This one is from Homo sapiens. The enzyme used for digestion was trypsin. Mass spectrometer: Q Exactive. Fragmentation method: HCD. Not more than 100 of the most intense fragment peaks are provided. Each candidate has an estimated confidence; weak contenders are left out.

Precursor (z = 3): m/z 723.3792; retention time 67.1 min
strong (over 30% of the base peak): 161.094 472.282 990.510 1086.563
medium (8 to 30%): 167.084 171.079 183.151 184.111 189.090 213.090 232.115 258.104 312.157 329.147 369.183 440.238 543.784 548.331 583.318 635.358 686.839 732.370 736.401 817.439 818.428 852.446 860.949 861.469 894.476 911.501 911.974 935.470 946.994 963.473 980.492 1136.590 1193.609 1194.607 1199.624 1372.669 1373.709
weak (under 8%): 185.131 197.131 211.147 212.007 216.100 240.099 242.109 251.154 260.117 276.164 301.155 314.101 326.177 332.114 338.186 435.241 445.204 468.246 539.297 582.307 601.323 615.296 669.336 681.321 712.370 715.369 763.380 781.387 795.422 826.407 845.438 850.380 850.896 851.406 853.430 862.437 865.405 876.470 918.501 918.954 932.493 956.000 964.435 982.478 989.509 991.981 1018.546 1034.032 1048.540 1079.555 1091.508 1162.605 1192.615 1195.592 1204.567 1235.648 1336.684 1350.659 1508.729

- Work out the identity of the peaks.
  472.282 y4; 601.323 y5 +E; 732.370 y6 +M; 845.438 y7 +L; 932.493 y8 +S; 989.509 y9 +G; 1086.563 y10 +P; 543.784 y10^2; 1199.624 y11 +L; 1336.684 y12 +H; 712.370 y13^2 +S; 817.439 y15^2 +PI; 860.949 y16^2 +S; 946.994 y18^2 +AT; 990.510 y19^2 +S; 1034.032 y20^2 +S; 189.090 b2 +TS; 583.318 y5-H2O; 852.446 y16-NH3^2; 171.079 b2-H2O; 258.104 b3-H2O; 329.147 b4-H2O; 161.094 a2; 183.151 PI-CO internal; 197.131 PV internal; 211.147 PI internal; 338.186 ISH internal; 435.241 PISH internal

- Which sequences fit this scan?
  TSSATSPISHLPGSLMEPVEK (prob. 99%)

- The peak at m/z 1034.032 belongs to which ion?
  The ion at m/z 1034.032 is y20^2, corresponding to the last 20 residues (SSATSPISHLPGSLMEPVEK), charge 2+.

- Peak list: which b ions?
  b2.

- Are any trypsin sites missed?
  Missed sites: 0.

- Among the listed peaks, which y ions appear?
  y4, y5, y6, y7, y8, y9, y10, y11, y12, y13, y15, y16, y18, y19 and y20.